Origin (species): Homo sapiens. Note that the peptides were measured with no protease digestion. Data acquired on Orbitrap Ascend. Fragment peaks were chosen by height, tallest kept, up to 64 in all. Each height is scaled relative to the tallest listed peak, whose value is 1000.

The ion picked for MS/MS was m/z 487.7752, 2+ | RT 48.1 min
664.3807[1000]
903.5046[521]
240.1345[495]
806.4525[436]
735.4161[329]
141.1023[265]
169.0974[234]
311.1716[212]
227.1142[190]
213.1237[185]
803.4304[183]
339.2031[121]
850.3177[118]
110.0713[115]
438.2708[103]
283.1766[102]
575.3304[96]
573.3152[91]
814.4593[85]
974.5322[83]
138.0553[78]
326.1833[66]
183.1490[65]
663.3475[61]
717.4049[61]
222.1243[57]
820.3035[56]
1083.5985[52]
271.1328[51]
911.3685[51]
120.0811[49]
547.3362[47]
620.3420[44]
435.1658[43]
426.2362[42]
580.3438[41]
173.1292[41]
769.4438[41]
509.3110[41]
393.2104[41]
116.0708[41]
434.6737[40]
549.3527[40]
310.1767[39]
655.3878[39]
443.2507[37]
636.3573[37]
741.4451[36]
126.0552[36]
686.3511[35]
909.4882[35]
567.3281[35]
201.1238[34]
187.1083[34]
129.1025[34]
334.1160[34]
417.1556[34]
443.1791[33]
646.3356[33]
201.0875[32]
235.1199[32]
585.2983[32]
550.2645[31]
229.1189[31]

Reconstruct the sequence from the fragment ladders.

The precursor at m/z 487.7752, charge 2+, has a neutral mass of 973.536 Da.

The y series goes from the C-terminus, and its starting value is water plus a proton (19.018):
y2 227.1142: +208.0964 = a gap that fits A + H (order open)
y3 326.1833: +99.0691 = V
y5 567.3281: +241.1448 = a gap that fits L/I + Q (order open)
y6 664.3807: +97.0526 = P
y7 735.4161: +71.0354 = A
y8 806.4525: +71.0364 = A
y9 903.5046: +97.0521 = P
From the last y ion up to MH+: 71.04 = A

b ions read from the N-terminal end; the starting point is a proton (1.007):
b2 169.0974: +168.0901 = a gap that fits A + P (order open)
b3 240.1345: +71.0371 = A
b4 311.1716: +71.0371 = A

These singly charged ions give only part of the sequence: APAAP[gap 241.1448]V[gap 208.0964].

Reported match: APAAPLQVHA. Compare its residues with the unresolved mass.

Gap 241.1448 -> LQ (241.143)
Gap 208.0964 -> HA (208.096)
Its calculated mass is 973.535 Da, and the precursor gives 973.536.

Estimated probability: 0.99
Peak labels:
mz,ion
664.3807,y6
903.5046,y9
240.1345,b3
806.4525,y8
735.4161,y7
141.1023,a2
169.0974,b2
311.1716,b4
227.1142,y2
339.2031,PLQ internal
110.0713,immonium H
438.2708,PLQV internal
283.1766,a4
575.3304,PLQVH internal
326.1833,y3
222.1243,b3-H2O
443.2507,b9(2+)
567.3281,y5